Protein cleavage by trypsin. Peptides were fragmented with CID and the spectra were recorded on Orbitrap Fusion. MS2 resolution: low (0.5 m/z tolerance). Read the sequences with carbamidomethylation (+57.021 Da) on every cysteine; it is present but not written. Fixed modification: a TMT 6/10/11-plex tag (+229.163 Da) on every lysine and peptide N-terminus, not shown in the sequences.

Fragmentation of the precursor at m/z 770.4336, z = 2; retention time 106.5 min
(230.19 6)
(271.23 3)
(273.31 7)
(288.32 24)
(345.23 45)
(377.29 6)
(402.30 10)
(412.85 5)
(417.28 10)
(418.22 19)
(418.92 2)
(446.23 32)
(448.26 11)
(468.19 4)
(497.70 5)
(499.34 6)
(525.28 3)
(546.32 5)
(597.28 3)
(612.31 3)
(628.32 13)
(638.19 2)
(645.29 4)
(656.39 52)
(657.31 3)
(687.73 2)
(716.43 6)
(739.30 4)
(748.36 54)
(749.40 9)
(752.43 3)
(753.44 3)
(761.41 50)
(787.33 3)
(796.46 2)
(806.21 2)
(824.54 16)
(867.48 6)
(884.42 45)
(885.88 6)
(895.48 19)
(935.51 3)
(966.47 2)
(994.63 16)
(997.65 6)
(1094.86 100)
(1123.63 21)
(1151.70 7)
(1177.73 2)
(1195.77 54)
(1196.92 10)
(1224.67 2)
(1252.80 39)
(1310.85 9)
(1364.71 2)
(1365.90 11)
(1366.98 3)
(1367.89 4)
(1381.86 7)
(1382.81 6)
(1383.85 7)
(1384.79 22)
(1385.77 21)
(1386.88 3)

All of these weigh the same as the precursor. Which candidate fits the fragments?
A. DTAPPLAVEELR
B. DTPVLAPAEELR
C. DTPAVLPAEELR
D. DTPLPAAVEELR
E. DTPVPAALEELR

Option D, DTPLPAAVEELR. b and y ions matched in the spectrum: 15 for A, 13 for B, 13 for C, 21 for D and 14 for E.

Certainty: firm
Annotated peaks: 1094.86: y10, 1195.77: y11, 656.39: b4, 761.41: p-H2O++, 884.42: y8, 345.23: b1, 1252.80: b10, 446.23: b2, 288.32: y2, 1123.63: b9, 895.48: b7, 418.22: a2, 824.54: b6, 994.63: b8, 628.32: y5-NH3 or a4, 1365.90: b11, 417.28: y3, 1196.92: y11 isotope, 716.43: y6, 499.34: y9++, 997.65: y9, 546.32: y4, 645.29: y5, 657.31: b4 isotope, 787.33: y7, 1366.98: b11 isotope, 525.28: b3-H2O, 271.23: y2-NH3, 796.46: a6, 1177.73: y11-H2O, 1224.67: a10